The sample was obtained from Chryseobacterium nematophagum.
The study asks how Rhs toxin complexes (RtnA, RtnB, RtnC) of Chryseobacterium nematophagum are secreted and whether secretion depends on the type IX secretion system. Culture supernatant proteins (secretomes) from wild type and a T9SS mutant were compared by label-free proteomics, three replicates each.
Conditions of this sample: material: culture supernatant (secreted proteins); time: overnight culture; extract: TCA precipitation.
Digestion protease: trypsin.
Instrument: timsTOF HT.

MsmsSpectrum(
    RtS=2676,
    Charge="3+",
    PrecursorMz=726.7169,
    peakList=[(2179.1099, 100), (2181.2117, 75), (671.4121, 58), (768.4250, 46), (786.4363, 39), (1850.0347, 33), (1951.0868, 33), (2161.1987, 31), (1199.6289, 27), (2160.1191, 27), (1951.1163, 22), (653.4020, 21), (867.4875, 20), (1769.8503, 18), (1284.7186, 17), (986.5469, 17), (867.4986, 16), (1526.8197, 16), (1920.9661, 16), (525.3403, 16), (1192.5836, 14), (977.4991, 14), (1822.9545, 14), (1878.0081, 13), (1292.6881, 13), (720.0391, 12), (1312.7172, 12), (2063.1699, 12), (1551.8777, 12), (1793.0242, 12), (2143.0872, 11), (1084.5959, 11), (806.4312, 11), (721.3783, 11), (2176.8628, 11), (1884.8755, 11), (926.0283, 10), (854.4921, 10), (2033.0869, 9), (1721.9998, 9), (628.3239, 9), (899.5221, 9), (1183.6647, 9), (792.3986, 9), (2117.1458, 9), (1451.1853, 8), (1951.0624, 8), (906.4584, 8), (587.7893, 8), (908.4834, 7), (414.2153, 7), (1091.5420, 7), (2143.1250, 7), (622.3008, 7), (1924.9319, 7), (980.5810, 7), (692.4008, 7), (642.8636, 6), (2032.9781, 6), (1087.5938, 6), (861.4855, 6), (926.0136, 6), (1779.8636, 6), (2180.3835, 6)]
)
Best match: NWLAHNLGANTSLDPNTLVK (confidence 99%)
Monoisotopic mass: 2177.1229 Da
Error: +2.7 ppm
Explained intensity: 27%
Cleavages seen: 10 of 19
Precursor neutral mass: 2177.129 Da
Residues the ladder does not order: N1-W2, A4-H5, N6-G8, P15-K20
Matched peaks: y6 = 671.4121 | y7-H2O = 768.4250 | y7 = 786.4363 | y6-H2O = 653.4020 | y9 = 986.5469 | b11 = 1192.5836 | b9 = 977.4991 | y18 = 1878.0081 | y12-NH3 2+ = 628.3239 | y8 = 899.5221 | b8 = 906.4584 | b11-H2O 2+ = 587.7893 | b3 = 414.2153 | b10 = 1091.5420 | b5 = 622.3008 | y10 = 1087.5938
Apparently also in the isolation window: DLTGAGLKEAKDIVDGAPAPIK, charge 3, m/z 727.07; its peaks: y5 = 525.3403 | y9 = 867.4986 | y10 = 980.5810 | b11 = 1084.5959 | b12 = 1199.6289 | b13 = 1312.7172 | y15 = 1551.8777 | y18 = 1793.0242 | b19 = 1822.9545 | y19 = 1850.0347 | y20 = 1951.0868 | b21 = 2033.0869